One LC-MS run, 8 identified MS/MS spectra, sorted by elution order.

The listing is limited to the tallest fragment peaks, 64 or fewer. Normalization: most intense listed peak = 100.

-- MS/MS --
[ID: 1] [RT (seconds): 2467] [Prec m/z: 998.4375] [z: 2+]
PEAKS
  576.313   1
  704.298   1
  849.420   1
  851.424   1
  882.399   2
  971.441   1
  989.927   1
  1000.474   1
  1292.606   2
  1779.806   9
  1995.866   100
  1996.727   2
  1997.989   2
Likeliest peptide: SEPQDFQEADSWGDTKR
Estimated confidence: 90%
What each peak is: y15 at 1779.81, y11 at 1292.61, y5 at 576.31, b6 at 704.30, y7 at 849.42, prec-NH3 2+ at 989.93

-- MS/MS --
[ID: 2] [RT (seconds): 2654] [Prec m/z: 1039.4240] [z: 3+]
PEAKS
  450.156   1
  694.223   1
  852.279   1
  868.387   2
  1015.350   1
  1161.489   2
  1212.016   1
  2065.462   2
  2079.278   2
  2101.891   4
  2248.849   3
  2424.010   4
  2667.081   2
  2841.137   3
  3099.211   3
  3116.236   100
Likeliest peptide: C(+71.04)TC(+71.04)DETGYSGATC(+71.04)HNSIYEPSC(+71.04)EAYK
Estimated confidence: 90%
What each peak is: prec at 3116.24, y18 at 2101.89, y24 at 2841.14, b19 at 2248.85, y20 2+ at 1161.49, y23 at 2667.08, y7 at 868.39, b7 at 852.28, y21 2+ at 1212.02, b5 at 694.22, b8 at 1015.35

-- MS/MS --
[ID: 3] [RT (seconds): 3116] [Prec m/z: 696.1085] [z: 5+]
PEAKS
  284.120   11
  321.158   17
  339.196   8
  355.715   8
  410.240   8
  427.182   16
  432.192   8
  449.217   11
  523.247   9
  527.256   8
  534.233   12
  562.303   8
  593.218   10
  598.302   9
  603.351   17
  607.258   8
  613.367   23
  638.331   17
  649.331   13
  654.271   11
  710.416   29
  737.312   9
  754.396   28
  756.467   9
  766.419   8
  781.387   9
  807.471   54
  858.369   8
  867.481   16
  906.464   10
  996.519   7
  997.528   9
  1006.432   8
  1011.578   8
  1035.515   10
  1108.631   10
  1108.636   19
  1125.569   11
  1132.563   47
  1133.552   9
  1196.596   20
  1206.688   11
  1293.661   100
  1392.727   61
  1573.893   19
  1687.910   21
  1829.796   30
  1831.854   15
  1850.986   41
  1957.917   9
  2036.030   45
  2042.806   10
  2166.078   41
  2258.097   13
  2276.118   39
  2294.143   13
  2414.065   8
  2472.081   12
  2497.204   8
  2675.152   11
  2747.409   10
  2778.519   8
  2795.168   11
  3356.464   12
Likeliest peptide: C(+71.04)EVNHFGFGPEGC(+71.04)KPC(+71.04)DC(+71.04)HPEGSLSLQC(+71.04)K
Estimated confidence: 90%
What each peak is: y10 at 1132.56, y15 at 1829.80, y2 at 321.16, y5 at 649.33, y21 at 2472.08, b5 at 654.27, y3 at 449.22, y8 at 906.46, y9 at 1035.52, y16 at 1957.92, y3-NH3 at 432.19, y4 at 562.30, b7 at 858.37

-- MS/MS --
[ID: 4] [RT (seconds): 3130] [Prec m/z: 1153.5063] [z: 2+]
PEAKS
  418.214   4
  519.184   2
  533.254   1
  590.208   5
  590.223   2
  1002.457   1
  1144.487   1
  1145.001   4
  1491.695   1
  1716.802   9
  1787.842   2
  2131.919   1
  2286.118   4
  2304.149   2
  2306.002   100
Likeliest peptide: (+42.01)-METDAPQPGLASPDSPHDPC(+71.04)K
Estimated confidence: 90%
What each peak is: prec at 2306.00, y16 at 1716.80, b5 at 590.21, y3 at 418.21, prec-NH3 2+ at 1145.00, y17 at 1787.84, b4 at 519.18, prec-H2O 2+ at 1144.49, y19 2+ at 1002.46, y14 at 1491.70

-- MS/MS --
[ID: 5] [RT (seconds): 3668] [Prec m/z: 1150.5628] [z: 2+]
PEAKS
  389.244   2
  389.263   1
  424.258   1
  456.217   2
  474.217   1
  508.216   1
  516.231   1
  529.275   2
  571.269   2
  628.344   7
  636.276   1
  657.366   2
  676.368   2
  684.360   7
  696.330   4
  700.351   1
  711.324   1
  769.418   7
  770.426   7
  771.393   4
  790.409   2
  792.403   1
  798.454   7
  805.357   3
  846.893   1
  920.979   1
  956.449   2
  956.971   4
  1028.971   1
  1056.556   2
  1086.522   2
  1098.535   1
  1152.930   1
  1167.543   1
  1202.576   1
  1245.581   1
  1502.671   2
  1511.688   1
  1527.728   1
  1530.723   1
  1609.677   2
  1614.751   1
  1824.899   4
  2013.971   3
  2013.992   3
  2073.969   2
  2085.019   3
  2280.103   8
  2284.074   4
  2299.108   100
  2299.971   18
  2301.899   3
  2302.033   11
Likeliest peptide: ILC(+71.04)QVGLQEGPDGENSSLVDR
Estimated confidence: 90%
What each peak is: b7 at 798.45, b5 at 628.34, y19 at 2073.97, y6 at 676.37, y7 at 790.41, y14 at 1502.67, b4 at 529.28, y19-NH3 2+ at 1028.97, y12 at 1245.58

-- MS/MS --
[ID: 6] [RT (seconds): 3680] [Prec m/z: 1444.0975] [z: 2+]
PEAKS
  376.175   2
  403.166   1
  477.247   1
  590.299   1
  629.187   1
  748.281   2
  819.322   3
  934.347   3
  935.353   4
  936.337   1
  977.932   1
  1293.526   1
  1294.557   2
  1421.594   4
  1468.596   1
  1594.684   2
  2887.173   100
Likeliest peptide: GDMVTEDADPYVQPEDENYENDSVR
Estimated confidence: 90%
What each peak is: b9 isotope at 935.35, b13 at 1421.59, b9 at 934.35, b8 at 819.32, b7 at 748.28, y13 at 1594.68, b12 at 1293.53, b4 at 403.17, y5 at 590.30

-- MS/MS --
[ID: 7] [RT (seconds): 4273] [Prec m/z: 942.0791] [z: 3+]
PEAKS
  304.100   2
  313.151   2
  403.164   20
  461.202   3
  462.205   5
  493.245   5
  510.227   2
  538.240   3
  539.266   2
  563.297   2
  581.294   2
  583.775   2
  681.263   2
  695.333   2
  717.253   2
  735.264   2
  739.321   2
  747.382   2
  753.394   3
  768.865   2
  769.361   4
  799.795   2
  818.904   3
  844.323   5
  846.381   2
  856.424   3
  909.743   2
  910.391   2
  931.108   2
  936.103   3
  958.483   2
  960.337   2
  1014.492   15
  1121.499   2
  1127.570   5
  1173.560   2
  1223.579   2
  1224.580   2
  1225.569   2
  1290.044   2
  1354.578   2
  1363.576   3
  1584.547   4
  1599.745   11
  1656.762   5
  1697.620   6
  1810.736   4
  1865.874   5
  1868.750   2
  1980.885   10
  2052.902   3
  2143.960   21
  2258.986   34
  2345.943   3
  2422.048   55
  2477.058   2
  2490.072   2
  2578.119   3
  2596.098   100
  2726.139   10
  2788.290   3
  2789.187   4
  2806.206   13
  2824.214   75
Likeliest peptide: VEC(+71.04)YDYDNDGSHDLIGTFQTTMTK
Estimated confidence: 99%
What each peak is: y22 at 2596.10, prec at 2824.21, y21 at 2422.05, y20 at 2258.99, y19 at 2143.96, b3 at 403.16, y9 at 1014.49, y18 at 1980.89, b14 at 1697.62, b6 at 844.32, y17 at 1865.87, y10 at 1127.57, b15 at 1810.74, b13 at 1584.55, y15 2+ at 818.90, y7 at 856.42, y22-H2O at 2578.12, y5 at 581.29, y22-NH3 2+ at 1290.04, y23-NH3 2+ at 1354.58, b5 at 681.26, b12 2+ at 735.26, y20-NH3 2+ at 1121.50

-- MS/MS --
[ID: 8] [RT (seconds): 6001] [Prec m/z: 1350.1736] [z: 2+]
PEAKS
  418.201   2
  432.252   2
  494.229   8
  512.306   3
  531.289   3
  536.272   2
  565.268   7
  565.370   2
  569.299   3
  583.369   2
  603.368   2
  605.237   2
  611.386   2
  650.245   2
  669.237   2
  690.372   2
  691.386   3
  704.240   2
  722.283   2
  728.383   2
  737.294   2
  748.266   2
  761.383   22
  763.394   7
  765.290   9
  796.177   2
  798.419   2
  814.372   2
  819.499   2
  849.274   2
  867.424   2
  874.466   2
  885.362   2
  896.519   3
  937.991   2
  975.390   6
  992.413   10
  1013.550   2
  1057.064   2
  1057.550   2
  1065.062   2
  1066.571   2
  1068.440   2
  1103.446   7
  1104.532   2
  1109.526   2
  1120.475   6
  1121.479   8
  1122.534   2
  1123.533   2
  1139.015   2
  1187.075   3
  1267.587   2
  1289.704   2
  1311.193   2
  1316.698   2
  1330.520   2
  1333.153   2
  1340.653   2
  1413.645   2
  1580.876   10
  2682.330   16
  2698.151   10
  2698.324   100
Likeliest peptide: DDC(+71.04)FNVNIQPPVGELLLPVAMSEK
Estimated confidence: 90%
What each peak is: y7 at 761.38, b8 at 992.41, b6 at 765.29, b9 isotope at 1121.48, y4 at 494.23, y5 at 565.27, b9-NH3 at 1103.45, b8-NH3 at 975.39, b9 at 1120.48, y8 at 874.47, b6-NH3 at 748.27, b12 at 1413.65, a6 at 737.29

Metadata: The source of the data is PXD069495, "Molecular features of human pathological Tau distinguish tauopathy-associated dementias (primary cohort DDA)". Biological source: Homo sapiens. Sample conditions: material: cerebral cortex; clinical group: Alzheimer disease; extract: sarkosyl-insoluble fraction. Digestion enzyme: trypsin. Data acquired on timsTOF Pro.